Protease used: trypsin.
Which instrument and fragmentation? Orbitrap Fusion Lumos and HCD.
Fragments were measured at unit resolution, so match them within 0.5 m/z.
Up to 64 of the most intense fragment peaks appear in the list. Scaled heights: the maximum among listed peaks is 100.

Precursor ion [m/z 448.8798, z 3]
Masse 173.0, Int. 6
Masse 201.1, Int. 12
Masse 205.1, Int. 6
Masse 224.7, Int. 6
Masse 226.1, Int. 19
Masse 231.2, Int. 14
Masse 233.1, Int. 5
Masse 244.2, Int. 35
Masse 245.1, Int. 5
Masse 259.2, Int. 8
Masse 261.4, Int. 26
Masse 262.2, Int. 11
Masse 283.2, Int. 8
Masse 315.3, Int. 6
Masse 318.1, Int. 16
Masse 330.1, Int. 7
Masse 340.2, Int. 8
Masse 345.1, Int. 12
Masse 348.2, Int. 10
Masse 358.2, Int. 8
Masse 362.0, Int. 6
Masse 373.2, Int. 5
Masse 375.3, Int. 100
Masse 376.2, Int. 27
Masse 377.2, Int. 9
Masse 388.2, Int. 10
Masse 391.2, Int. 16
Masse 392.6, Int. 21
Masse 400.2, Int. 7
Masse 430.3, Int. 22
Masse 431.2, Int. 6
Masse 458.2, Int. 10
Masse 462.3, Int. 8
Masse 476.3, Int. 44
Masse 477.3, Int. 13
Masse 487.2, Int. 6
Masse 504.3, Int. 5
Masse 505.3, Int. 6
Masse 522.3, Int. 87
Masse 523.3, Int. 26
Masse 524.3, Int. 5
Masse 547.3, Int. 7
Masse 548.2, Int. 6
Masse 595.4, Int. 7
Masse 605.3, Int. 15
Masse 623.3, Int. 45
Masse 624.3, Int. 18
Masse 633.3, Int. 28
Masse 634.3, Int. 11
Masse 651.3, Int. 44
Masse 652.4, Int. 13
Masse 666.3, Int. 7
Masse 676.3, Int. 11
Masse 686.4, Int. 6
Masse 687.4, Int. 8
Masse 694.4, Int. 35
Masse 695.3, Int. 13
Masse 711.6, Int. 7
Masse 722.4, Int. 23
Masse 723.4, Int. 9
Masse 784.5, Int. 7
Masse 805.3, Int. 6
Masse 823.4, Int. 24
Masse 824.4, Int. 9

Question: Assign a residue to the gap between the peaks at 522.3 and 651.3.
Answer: The observed gap, 129.0, agrees with the residue mass of glutamate (E), 129.0.

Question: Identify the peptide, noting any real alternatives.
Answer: KDTMFAEFGGNK [99%]

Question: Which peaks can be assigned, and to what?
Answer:
- 375.3: y4+
- 522.3: y5+
- 623.3: b5+
- 476.3: b4+
- 651.3: y6+
- 694.4: b6+
- 244.2: b2+
- 376.2: y4+ isotope
- 523.3: y5+ isotope
- 823.4: b7+
- 722.4: y7+
- 226.1: b2-H2O+
- 624.3: b5+ isotope
- 318.1: y3+
- 605.3: b5-H2O+
- 652.4: y6+ isotope
- 695.3: b6+ isotope
- 477.3: b4+ isotope
- 345.1: b3+
- 676.3: b6-H2O+
- 458.2: b4-H2O+
- 723.4: y7+ isotope
- 824.4: b7+ isotope
- 358.2: y4-NH3+
- 595.4: a5+
- 504.3: y5-H2O+